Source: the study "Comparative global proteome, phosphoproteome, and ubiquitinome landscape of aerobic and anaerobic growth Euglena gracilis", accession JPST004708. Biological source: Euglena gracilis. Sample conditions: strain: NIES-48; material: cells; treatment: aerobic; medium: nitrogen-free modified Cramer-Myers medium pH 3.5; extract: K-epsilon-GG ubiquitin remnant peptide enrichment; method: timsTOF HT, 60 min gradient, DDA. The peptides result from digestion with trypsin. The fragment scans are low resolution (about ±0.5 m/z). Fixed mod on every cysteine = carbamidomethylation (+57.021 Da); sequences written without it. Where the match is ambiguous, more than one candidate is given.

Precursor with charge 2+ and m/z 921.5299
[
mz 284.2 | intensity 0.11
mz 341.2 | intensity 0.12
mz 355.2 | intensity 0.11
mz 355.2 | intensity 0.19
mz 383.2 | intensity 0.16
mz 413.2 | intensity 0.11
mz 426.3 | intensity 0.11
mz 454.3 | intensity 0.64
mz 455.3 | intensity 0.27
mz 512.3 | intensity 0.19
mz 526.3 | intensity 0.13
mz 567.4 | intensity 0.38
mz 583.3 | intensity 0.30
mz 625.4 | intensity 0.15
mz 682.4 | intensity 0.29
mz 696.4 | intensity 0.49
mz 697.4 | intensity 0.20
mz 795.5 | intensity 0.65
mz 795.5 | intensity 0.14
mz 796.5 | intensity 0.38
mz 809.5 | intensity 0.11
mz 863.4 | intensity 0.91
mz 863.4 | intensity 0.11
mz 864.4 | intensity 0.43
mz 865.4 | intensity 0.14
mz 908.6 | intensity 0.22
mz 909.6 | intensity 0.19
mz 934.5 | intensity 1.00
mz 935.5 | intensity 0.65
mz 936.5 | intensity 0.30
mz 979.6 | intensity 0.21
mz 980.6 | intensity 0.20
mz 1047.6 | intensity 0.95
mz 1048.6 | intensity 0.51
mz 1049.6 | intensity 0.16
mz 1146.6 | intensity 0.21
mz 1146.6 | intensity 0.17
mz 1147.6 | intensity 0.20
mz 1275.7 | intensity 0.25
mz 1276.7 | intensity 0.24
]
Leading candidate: LGLVALQ(+0.98)VIAPLEYWR (high)
Elemental formula: C89H140N20O22; Mass error: +0.1 ppm; Share of listed intensity explained: 66%; Cleavages seen: 8 of 15
Peak annotations: 863.4 -> y6, 934.5 -> y7, 1047.6 -> y8, 1146.6 -> y9, 1275.7 -> y10, 284.2 -> b3, 383.2 -> b4, 454.3 -> b5, 567.4 -> b6, 696.4 -> b7, 795.5 -> b8, 908.6 -> b9, 979.6 -> b10, 355.2 -> a4, 426.3 -> a5, 697.4 -> b7 isotope, 935.5 -> y7 isotope, 1048.6 -> y8 isotope, 1276.7 -> y10 isotope